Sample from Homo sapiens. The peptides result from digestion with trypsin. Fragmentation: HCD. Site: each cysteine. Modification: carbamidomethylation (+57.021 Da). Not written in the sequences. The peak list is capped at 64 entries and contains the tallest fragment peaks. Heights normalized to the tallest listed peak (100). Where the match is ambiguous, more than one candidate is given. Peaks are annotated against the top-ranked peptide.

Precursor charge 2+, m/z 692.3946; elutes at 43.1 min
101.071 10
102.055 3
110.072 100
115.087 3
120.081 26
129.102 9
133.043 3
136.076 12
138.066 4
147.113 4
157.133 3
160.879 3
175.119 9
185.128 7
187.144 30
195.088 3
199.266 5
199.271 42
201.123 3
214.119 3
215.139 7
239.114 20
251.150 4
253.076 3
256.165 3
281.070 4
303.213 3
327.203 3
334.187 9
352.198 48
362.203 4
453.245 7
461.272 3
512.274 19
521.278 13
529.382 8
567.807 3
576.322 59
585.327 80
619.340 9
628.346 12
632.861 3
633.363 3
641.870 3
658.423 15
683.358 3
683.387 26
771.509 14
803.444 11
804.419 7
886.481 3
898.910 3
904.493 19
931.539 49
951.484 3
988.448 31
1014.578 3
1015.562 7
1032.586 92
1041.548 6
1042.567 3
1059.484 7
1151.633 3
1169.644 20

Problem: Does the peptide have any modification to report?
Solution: No, none.

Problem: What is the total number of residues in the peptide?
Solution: Peptide length = 11 residues.

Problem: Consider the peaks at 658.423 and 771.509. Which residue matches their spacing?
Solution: A difference of 113.086 is observed; it matches leucine or isoleucine (L/I), residue mass 113.084.

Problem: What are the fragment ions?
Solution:
mz,ion
147.113,y1
303.213,y2
529.382,y4
658.423,y5
771.509,y6
931.539,y7
1032.586,y8
1169.644,y9
585.327,y9(2+)
641.870,y10(2+)
215.139,b2
352.198,b3
453.245,b4
619.340,b10(2+)
129.102,y1-H2O
1014.578,y8-H2O
1015.562,y8-NH3
1151.633,y9-H2O
576.322,y9-H2O(2+)
632.861,y10-H2O(2+)
334.187,b3-H2O
187.144,a2
683.387,p-H2O(2+)
239.114,int(HT)
251.150,int(LH)
102.055,immonium E
110.072,immonium H
133.043,immonium C(cam)
633.363,y10-H2O(2+) isotope

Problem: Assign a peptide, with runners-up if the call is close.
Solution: TLHTCLELLRK, probability 0.99